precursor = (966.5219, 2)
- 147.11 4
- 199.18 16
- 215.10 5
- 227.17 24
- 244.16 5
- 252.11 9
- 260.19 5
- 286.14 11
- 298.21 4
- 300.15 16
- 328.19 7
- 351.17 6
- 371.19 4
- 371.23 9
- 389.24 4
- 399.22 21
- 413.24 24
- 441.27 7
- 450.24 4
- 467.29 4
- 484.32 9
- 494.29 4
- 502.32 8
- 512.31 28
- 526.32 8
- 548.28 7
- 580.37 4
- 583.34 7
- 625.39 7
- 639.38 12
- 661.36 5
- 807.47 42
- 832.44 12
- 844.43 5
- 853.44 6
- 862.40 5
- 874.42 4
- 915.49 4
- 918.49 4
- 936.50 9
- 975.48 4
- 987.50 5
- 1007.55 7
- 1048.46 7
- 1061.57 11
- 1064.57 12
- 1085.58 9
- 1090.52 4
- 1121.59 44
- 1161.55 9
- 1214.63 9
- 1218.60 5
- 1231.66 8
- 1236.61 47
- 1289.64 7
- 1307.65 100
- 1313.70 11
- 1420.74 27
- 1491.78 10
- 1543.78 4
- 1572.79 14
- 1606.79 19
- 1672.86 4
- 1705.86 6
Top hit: LLVDAIADGGAEPAHLEIK, 99%
Elemental formula: C86H142N22O28
Calculated mass: 1931.0364 Da
Precursor mass error: -3.7 ppm
Explained intensity: 73%
Measured neutral mass: 1931.029 Da
Order taken from the database: P13-A14
Fragment matches: y13+ (1307.65), y12+ (1236.61), y11+ (1121.59), y7+ (807.47), b5+ (512.31), y14+ (1420.74), b2+ (227.17), internal LVDA (399.22), y16+ (1606.79), a2+ (199.18), internal DAI (300.15), y10+ (1064.57), y5+ (639.38), internal VDA (286.14), y15+ (1491.78), y8+ (936.50), y3-H2O+ (371.23), y4+ (502.32), b4+ (441.27), y9+ (1007.55), internal LVD (328.19), b6+ (625.39), internal PAHLE (548.28), y13-H2O+ (1289.64), y17++ (853.44), y17+ (1705.86), y12-H2O+ (1218.60), y2+ (260.19), y17-H2O++ (844.43), internal PAHLEI (661.36), internal VD (215.10), y3+ (389.24), internal DAIA (371.19), y1+ (147.11), b5-H2O+ (494.29), b17+ (1672.86)

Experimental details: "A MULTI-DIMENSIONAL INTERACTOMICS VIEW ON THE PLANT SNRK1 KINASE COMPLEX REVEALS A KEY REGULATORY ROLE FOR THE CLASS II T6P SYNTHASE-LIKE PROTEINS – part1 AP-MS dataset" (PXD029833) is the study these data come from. This one is from Arabidopsis thaliana. The proteins had been digested by trypsin.